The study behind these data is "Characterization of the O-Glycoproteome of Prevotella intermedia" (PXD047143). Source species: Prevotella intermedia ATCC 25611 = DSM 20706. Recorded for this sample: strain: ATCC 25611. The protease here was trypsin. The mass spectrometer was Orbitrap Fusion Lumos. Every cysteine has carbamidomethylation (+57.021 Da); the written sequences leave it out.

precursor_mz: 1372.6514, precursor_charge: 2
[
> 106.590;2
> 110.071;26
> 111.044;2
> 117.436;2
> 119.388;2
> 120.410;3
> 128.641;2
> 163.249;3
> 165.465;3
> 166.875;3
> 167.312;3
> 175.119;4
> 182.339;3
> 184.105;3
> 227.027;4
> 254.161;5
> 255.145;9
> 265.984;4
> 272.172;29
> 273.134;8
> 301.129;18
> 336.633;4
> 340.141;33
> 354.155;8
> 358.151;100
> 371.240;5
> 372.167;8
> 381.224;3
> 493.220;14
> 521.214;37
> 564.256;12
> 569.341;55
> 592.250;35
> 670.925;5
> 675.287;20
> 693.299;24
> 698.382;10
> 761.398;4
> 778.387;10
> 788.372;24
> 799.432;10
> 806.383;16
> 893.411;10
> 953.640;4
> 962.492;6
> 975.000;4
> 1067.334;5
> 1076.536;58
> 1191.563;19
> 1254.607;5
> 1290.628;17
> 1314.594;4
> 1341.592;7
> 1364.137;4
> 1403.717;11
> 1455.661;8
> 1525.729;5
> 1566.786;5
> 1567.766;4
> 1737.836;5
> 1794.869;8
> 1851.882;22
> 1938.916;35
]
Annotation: y1 +R (175.119), y2 +P (272.172), y3 +V (371.240), y5 +PT (569.341), y6 +E (698.382), y7 +T (799.432), y8 +Y (962.492), y9 +N (1076.536), y10 +D (1191.563), y11 +V (1290.628), y12 +L (1403.717), y13 +Y (1566.786), y15 +GN (1737.836), y16 +G (1794.869), y17 +G (1851.882), y18 +S (1938.916), b3 +GYH (358.151), b4 +Y (521.214), b5 +A (592.250), b6 +T (693.299), b7 +L (806.383), b8 +S (893.411), b13 (1341.592), y2-H2O (254.161), y2-NH3 (255.145), b3-H2O (340.141), b6-H2O (675.287), b7-H2O (788.372), a4 (493.220), a5 (564.256), a7 (778.387), prec-NH3 2+ (1364.137), int YH-CO (273.134), int YH (301.129), int HYA (372.167), Imm-H (110.071)
Proposed peptides:
#1 GYHYATLSGGGNYLVDNYTEPTVPR	confident
Mass error: +0.2 ppm | Matched intensity: 88% | Backbone bonds with an ion: 20 of 24 | Measured neutral mass: 2743.288 Da | Order taken from the database: G1-H3, G11-N12, P21-T22